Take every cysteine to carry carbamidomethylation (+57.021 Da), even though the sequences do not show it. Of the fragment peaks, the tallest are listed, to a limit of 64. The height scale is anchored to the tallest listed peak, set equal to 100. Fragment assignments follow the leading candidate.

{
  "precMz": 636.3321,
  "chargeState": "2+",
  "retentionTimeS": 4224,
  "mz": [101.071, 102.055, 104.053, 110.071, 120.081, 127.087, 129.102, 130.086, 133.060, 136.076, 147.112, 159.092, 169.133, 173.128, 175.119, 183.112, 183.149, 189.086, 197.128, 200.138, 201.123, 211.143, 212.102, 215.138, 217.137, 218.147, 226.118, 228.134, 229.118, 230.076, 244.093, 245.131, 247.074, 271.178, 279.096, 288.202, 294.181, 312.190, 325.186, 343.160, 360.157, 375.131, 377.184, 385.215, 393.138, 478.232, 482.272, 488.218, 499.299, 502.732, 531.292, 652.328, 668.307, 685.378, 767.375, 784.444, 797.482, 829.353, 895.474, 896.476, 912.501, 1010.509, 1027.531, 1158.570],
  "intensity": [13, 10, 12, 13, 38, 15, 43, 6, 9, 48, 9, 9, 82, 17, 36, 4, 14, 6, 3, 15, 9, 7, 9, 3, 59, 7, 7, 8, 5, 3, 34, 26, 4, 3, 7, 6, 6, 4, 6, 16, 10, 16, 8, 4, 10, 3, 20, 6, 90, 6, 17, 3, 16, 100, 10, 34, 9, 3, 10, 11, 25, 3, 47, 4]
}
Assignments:
- 175.12: y1
- 288.20: y2
- 499.30: y4
- 685.38: y5
- 784.44: y6
- 912.50: y7
- 1027.53: y8
- 1158.57: y9
- 245.13: b2
- 360.16: b3
- 488.22: b4
- 271.18: y2-NH3
- 385.22: y3-NH3
- 482.27: y4-NH3
- 895.47: y7-NH3
- 1010.51: y8-NH3
- 217.14: a2
- 200.14: int QV-CO
- 212.10: int PN
- 228.13: int QV
- 244.09: int DQ
- 247.07: int MD
- 325.19: int PNL
- 343.16: int DQV
- 375.13: int MDQ
- 101.07: immonium Q
- 104.05: immonium M
- 159.09: immonium W
- 896.48: y7-NH3 iso1
Possible peptides:
1. LMDQVWPNLR: firm
PTMs: none; Calculated mass: 1270.6492 Da; Error: +0.3 ppm; Bonds covered: 8 of 9; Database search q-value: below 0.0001; Protein: Cation-transporting P-type ATPase N-terminal domain-containing protein (DPMN_121501, A0A9D4JTL6); Residues: 909-918; Neutral mass: 1270.650 Da; Stretches of unproven order: P7-N8

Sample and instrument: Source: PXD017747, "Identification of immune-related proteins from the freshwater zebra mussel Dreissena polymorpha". Species: Dreissena polymorpha. Proteins were cut into peptides with trypsin. The instrument in this experiment was Q Exactive HF.